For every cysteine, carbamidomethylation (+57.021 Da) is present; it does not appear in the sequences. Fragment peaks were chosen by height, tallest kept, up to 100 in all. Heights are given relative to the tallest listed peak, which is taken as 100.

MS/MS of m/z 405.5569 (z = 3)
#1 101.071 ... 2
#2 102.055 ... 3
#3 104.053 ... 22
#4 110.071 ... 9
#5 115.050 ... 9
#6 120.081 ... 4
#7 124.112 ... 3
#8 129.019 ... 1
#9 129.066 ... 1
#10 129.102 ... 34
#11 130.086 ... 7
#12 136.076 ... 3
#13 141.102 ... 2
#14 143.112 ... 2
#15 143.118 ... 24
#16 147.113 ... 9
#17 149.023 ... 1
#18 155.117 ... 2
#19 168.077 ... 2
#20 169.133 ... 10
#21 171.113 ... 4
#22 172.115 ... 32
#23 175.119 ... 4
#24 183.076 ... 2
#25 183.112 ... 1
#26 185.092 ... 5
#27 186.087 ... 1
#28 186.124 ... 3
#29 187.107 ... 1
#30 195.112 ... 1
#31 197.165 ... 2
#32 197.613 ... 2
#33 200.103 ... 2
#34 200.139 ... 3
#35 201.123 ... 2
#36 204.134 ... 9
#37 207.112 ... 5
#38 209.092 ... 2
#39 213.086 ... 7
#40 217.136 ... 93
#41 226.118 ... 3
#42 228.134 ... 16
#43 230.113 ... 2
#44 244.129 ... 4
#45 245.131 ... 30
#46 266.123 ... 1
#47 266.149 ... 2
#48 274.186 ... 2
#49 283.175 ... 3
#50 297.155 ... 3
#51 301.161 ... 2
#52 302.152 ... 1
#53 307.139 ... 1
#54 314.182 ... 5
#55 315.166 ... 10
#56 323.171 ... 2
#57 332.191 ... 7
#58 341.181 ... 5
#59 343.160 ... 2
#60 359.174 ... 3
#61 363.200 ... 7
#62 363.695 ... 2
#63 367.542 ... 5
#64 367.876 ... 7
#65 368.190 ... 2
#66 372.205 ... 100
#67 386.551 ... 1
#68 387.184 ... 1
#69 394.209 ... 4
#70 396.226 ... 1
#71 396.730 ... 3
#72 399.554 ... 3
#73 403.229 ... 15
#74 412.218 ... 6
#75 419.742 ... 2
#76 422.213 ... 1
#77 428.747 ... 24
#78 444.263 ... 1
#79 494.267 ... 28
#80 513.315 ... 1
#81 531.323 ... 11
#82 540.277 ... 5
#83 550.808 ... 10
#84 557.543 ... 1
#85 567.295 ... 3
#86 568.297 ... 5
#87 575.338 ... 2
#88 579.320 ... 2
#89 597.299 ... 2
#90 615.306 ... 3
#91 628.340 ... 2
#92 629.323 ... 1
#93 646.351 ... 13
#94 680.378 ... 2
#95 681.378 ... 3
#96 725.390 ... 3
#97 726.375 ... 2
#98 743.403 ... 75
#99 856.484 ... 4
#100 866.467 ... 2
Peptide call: GGIMIPDKAQGK (99%)
Modifications: none | Elemental formula: C52H91N15O16S | Monoisotopic mass: 1213.6489 Da | Protein match: 10 kDa heat shock protein, mitochondrial (Bm13879, A0A1I9GCQ5) | Neutral mass: 1213.649 Da
Fragment matches: 147.113 y1+, 204.134 y2+, 332.191 y3+, 403.229 y4+, 531.323 y5+, 646.351 y6+, 743.403 y7+, 372.205 y7++, 856.484 y8+, 428.747 y8++, 494.267 y9++, 550.808 y10++, 367.542 y10+++, 579.320 y11++, 386.551 y11+++, 115.050 b2+, 228.134 b3+, 359.174 b4+, 129.102 y1-H2O+, 130.086 y1-NH3+, 186.124 y2-H2O+, 187.107 y2-NH3+, 314.182 y3-H2O+, 315.166 y3-NH3+, 628.340 y6-H2O+, 629.323 y6-NH3+, 725.390 y7-H2O+, 726.375 y7-NH3+, 363.200 y7-H2O++, 363.695 y7-NH3++, 419.742 y8-H2O++, 200.139 a3+, 399.554 parent-H2O+++, 143.118 internal-GI-CO, 171.113 internal-GI, 185.092 internal-PD-CO, 186.087 internal-QG, 200.103 internal-AQ, 213.086 internal-PD, 217.136 internal-IM-CO, 244.129 internal-DK, 245.131 internal-IM, 302.152 internal-GIM, 341.181 internal-PDK, 412.218 internal-PDKA, 540.277 internal-PDKAQ, 597.299 internal-PDKAQG, 101.071 Imm-Q, 104.053 Imm-M, 367.876 y10+++ M+1

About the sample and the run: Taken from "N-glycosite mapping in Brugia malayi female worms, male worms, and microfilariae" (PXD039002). Species: Brugia malayi. Sample details: material: whole worms; time: adult male; treatment: PNGase F deglycosylation in 18O water; extract: total tryptic peptides (no enrichment). Cleavage enzyme: trypsin. Spectrometer: Q Exactive.